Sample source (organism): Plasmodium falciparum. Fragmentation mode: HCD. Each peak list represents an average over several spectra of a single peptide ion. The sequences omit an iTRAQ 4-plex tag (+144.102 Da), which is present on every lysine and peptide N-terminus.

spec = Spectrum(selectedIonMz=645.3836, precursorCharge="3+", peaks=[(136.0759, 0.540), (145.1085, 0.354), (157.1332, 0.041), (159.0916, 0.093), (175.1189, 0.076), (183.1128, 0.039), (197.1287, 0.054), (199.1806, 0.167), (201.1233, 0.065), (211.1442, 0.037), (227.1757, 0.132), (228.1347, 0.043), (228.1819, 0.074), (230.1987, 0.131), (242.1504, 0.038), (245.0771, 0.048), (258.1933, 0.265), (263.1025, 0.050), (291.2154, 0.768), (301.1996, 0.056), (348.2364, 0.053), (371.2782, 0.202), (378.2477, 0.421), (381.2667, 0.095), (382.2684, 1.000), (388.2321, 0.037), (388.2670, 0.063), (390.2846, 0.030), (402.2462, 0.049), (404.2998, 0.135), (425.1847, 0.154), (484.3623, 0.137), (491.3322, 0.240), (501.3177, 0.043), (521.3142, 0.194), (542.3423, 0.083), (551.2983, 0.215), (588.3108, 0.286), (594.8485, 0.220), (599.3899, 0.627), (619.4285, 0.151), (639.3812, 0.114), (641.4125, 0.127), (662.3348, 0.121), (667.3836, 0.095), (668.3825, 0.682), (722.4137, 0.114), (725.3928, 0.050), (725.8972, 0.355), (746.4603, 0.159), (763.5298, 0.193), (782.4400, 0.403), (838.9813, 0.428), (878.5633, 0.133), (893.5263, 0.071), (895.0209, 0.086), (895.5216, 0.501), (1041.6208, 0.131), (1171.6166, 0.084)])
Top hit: LLLDFFYDKISK
Match confidence: 99%
PTMs: only the fixed ones; Elemental formula: C86[13C]9H148N17[15N]3O22; Calculated mass: 1933.1290 Da; Residues the ladder does not order: none
Matched peaks:
m/z 136.0759: imm. Y
m/z 145.1085: tag ion
m/z 183.1128: IS-H2O internal
m/z 199.1806: LL-CO internal
m/z 201.1233: IS internal
m/z 227.1757: LL internal
m/z 230.1987: a1
m/z 258.1933: b1
m/z 263.1025: DF internal
m/z 291.2154: y1
m/z 371.2782: b2
m/z 378.2477: y2
m/z 382.2684: y4++
m/z 388.2321: DK internal
m/z 484.3623: b3
m/z 491.3322: y3
m/z 501.3177: DKI internal
m/z 521.3142: y6++
m/z 551.2983: YDK internal
m/z 594.8485: y7++
m/z 599.3899: b4
m/z 639.3812: precursor-H2O+++
m/z 668.3825: y8++
m/z 722.4137: b9++
m/z 725.8972: y9++
m/z 746.4603: b5
m/z 763.5298: y4
m/z 782.4400: y10++
m/z 838.9813: y11++
m/z 878.5633: y5
m/z 893.5263: b6
m/z 1041.6208: y6
m/z 1171.6166: b8